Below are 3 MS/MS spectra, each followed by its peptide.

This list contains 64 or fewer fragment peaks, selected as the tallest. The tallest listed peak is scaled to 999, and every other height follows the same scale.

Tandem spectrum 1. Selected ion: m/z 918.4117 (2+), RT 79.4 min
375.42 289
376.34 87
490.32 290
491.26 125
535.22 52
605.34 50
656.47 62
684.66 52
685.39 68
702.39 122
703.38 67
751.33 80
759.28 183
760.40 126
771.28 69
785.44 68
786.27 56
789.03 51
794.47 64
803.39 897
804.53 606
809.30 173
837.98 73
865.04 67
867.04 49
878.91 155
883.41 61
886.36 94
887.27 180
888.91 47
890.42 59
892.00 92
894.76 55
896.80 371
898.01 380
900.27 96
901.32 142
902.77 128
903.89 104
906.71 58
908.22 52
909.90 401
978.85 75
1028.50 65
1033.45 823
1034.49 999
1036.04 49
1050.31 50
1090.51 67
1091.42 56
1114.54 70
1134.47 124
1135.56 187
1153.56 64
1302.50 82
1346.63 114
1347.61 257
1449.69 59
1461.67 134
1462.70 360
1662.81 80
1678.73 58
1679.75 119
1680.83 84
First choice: (+229.16)-GTFC(+45.99)SFDTPDDSIR
Certainty: firm
PTMs: a TMT 6/10/11-plex tag on the N-terminus and methylthio (MMTS) blocking on C4 | Share of listed intensity explained: 36% | Neutral mass: 1834.809 Da
Identified fragments: 803.39: y7, 1033.45: b7, 490.32: y4, 375.42: y3, 1135.56: y10-NH3, 1461.67: b11, 491.26: y4 13C, 1134.47: b8, 702.39: y6, 1346.63: b10, 376.34: y3 13C, 771.28: b5, 785.44: y7-H2O, 685.39: y6-NH3, 703.38: y6 13C, 656.47: a4, 890.42: a6, 535.22: b3, 605.34: y5

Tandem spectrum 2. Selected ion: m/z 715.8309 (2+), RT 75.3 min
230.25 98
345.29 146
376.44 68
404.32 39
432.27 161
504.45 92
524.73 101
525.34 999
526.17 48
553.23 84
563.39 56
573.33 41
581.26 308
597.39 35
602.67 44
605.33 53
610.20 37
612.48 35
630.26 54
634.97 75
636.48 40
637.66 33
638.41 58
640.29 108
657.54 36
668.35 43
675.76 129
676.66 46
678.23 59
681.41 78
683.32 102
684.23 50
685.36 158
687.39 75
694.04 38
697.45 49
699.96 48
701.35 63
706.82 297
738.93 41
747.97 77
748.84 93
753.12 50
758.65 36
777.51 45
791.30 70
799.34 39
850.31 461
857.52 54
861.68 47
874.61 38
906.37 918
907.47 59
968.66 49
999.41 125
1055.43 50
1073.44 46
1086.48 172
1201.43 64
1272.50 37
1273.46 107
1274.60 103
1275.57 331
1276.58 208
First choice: (+229.16)-DSC(+45.99)PLDC(+45.99)K(+229.16)
Certainty: firm
PTMs: a TMT 6/10/11-plex tag on the N-terminus, methylthio (MMTS) blocking on C3, methylthio (MMTS) blocking on C7 and a TMT 6/10/11-plex tag on K8 | Share of listed intensity explained: 55% | Neutral mass: 1429.647 Da
Identified fragments: 525.34: y2, 906.37: b6, 850.31: y5, 581.26: b3, 706.82: precursor-H2O^2, 1086.48: y7, 432.27: b2, 345.29: b1, 999.41: y6, 640.29: y3, 553.23: a3, 791.30: b5, 907.47: b6 13C, 678.23: b4, 1055.43: b7, 526.17: y2 13C, 404.32: a2

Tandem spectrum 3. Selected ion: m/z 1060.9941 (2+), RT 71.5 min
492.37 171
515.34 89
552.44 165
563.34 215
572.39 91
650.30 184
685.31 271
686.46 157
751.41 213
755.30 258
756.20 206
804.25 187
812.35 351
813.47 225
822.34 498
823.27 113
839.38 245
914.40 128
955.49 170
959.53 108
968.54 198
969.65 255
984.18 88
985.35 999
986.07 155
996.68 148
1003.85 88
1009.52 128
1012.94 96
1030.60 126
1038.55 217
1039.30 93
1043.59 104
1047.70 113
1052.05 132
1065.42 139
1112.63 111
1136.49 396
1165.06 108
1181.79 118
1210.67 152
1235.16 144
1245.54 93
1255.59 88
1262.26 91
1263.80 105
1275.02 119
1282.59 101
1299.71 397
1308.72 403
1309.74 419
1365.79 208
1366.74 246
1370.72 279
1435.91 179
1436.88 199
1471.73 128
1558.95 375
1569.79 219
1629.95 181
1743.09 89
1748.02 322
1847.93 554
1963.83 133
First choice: (+229.16)-C(+45.99)LASTAYAPEATDYDVR
Certainty: firm
PTMs: a TMT 6/10/11-plex tag on the N-terminus and methylthio (MMTS) blocking on C1 | Share of listed intensity explained: 48% | Neutral mass: 2119.974 Da
Identified fragments: 985.35: b7, 1847.93: b15, 822.34: b6, 1299.71: y11, 1136.49: y10, 1558.95: y14, 1370.72: y12, 839.38: y7, 1569.79: b13, 1038.55: b8-H2O, 563.34: b3, 751.41: b5, 1436.88: b12-H2O, 968.54: y8, 1629.95: y15, 492.37: b2, 552.44: y4, 1065.42: y9, 1052.05: precursor-H2O^2, 1471.73: y13, 823.27: b6 13C, 1282.59: b10, 1743.09: y16

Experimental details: Origin (species): Homo sapiens. The protein sample was treated with trypsin for digestion. MS/MS on Orbitrap Fusion Lumos, fragmentation by CID. Fragment m/z values are accurate only to about 0.5.